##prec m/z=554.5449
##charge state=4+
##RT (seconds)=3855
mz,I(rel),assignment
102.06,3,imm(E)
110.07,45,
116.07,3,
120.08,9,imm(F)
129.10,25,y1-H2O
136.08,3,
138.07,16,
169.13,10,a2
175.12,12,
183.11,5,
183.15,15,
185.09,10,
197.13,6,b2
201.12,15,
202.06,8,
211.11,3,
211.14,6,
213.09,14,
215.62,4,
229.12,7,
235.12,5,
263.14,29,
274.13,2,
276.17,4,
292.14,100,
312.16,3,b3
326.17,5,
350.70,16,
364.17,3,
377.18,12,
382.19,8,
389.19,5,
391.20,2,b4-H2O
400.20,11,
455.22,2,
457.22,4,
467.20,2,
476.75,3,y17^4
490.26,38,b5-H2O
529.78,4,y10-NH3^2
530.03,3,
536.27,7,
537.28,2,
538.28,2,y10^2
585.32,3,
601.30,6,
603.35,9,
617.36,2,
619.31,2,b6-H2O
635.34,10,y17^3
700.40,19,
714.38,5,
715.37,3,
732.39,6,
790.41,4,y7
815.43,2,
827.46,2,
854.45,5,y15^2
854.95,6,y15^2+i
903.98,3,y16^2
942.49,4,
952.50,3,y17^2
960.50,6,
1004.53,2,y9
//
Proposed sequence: VPDPVEEFVKATIISRDGDK, probability 0.90
Theoretical neutral mass: 2214.1532 Da
Error: -1.2 ppm
Cleavages seen: 7 of 19
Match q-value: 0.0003
Protein: Myosin-7 (A0A1L5J2F4)
Probable second peptide in the scan: EVFKDLLDPIISDR, charge 3, m/z 553.97; its peaks: 175.12 is y1, 229.12 is b2, 377.18 is y3, 603.35 is y5, 700.40 is y6, 732.39 is b6, 960.50 is b8

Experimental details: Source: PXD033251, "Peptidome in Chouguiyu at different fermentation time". The specimen is from Siniperca chuatsi. The study profiles the peptidome of Chouguiyu, a traditional fermented mandarin fish, after 0, 4 and 8 days of fermentation, with three samples per time point. It aims to identify ACE inhibitory peptides, their precursor proteins, and the microbes whose proteases may form them. Experimental condition: material: fermented fish (Chouguiyu); treatment: spontaneous fermentation; time: 8 days fermentation; extract: peptide extract (0.01 M HCl, ethanol deproteinised). Digestion: none; peptides measured without protease treatment. Setup: Q Exactive HF, HCD.